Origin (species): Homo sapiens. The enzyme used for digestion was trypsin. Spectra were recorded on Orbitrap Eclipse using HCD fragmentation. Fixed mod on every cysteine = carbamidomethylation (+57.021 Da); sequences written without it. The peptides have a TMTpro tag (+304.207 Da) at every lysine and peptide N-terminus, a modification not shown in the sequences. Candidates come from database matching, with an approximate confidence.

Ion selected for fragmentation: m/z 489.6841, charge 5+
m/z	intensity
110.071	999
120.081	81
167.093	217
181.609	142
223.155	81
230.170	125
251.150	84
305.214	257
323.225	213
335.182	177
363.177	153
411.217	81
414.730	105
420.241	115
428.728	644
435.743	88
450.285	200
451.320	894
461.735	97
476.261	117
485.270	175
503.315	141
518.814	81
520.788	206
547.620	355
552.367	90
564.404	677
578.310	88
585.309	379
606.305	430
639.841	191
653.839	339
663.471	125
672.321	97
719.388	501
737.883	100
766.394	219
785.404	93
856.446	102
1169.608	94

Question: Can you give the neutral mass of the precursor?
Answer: By the relation M = (m/z − 1.00728) × 5, M is 2443.384 Da.

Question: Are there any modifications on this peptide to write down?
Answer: Nope.

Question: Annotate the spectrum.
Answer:
* 451.320 = y1 +K
* 564.404 = y2 +L
* 663.471 = y3 +V
* 420.241 = b1 +D
* 606.305 = b3 +GE
* 719.388 = b4 +L
* 856.446 = b5 +H
* 428.728 = b5^2+
* 485.270 = b6^2+ +I
* 520.788 = b7^2+ +A
* 1169.608 = b8 +E
* 585.309 = b8^2+
* 653.839 = b9^2+ +H
* 737.883 = b11^2+ +PA
* 766.394 = b12^2+ +G
* 476.261 = b6-H2O^2+
* 578.310 = a3
* 223.155 = int(LH-CO)
* 251.150 = int(LH)
* 363.177 = int(HPAG)
* 110.071 = immonium H
* 305.214 = cleaved tag

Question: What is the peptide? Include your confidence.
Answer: DGELHIAEHPAGHLVLK, confident, 99%

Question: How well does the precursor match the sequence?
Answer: Calculation gives m/z 489.6839, hence an error of +0.3 ppm.

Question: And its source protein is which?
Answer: Pumilio homolog 3 (PUM3, Q15397), residues 543 to 559.

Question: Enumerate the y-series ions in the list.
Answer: y1, y2 and y3.